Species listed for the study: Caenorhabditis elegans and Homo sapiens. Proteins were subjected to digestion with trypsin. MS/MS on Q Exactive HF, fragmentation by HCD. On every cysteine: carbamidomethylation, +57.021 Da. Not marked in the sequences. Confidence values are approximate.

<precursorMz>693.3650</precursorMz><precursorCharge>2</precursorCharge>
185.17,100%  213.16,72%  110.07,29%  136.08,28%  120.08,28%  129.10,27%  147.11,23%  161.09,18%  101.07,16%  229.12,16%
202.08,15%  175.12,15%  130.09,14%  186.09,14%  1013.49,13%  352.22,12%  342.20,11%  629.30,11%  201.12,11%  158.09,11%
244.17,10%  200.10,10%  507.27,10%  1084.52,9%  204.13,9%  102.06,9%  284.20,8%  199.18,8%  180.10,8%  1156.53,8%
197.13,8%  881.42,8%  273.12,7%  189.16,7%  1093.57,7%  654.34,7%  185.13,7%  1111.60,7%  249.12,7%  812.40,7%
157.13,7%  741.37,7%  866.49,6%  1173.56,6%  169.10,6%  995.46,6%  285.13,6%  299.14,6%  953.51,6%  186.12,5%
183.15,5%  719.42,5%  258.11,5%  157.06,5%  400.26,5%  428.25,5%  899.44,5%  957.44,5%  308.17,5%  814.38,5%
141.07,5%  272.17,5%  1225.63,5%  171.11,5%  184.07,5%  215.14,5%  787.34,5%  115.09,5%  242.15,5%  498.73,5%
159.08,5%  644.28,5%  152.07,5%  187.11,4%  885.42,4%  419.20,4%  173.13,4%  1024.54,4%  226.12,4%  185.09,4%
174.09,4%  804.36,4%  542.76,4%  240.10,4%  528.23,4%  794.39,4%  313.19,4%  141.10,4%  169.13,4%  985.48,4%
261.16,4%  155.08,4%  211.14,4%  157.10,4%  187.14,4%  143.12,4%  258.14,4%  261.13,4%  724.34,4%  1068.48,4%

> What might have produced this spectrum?
  VLAQGIHFSASNAA	very high

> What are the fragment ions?
mz,ion
161.09,y2
804.36,y8
1173.56,y12
213.16,b2
284.20,b3
719.42,b7
866.49,b8
953.51,b9
1111.60,b11
1225.63,b12
258.11,y3-NH3
899.44,y9-H2O
957.44,y10-NH3
1084.52,y11-H2O
542.76,y11-H2O^2+
1156.53,y12-NH3
1093.57,b11-H2O
185.17,a2
273.12,int. ASN
308.17,int. GIH
313.19,int. LAQ
101.07,imm. Q
110.07,imm. H
120.08,imm. F

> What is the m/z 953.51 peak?
That peak, m/z 953.51, is b9: the first 9 residues (VLAQGIHFS), charge 1+.

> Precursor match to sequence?
The mass error is +4.0 ppm, as the calculated m/z is 693.3622.